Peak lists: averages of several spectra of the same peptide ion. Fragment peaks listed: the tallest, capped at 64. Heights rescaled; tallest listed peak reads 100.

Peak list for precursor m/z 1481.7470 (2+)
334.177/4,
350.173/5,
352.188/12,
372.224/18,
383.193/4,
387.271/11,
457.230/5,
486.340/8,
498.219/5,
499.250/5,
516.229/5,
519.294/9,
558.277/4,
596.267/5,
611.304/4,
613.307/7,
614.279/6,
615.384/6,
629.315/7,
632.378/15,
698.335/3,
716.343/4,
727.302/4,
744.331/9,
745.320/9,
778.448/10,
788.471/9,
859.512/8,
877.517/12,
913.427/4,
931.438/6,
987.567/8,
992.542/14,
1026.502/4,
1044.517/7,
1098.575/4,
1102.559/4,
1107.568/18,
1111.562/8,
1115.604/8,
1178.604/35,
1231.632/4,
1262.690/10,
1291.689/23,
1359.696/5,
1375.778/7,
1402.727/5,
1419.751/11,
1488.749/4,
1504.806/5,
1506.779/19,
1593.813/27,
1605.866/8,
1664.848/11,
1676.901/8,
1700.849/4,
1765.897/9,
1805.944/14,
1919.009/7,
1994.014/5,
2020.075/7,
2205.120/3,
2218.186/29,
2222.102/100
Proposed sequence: AVAEGAN(+0.98)MPTTIEATELFQQAGVLFAPGK [confident]
PTMs: deamidation on N7 | Molecular formula: C132H208N32O43S | Share of listed intensity explained: 29% | Cleavages seen: 17 of 28 | Source protein: NADP-specific glutamate dehydrogenase (gdhA, P00370) | Taxon: Escherichia coli
Assignments: {"372.224": "y4", "499.250": "b6", "519.294": "y5", "596.267": "b7-H2O", "614.279": "b7", "632.378": "y6", "727.302": "b8-H2O", "745.320": "b8", "788.471": "y8", "859.512": "y9", "987.567": "y10", "1262.690": "y12", "1375.778": "y13", "1504.806": "y14", "1605.866": "y15", "1676.901": "y16", "1805.944": "y17", "1919.009": "y18", "2020.075": "y19", "2218.186": "y21"}

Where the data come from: Organism(s): Escherichia coli. Ions fragmented via HCD.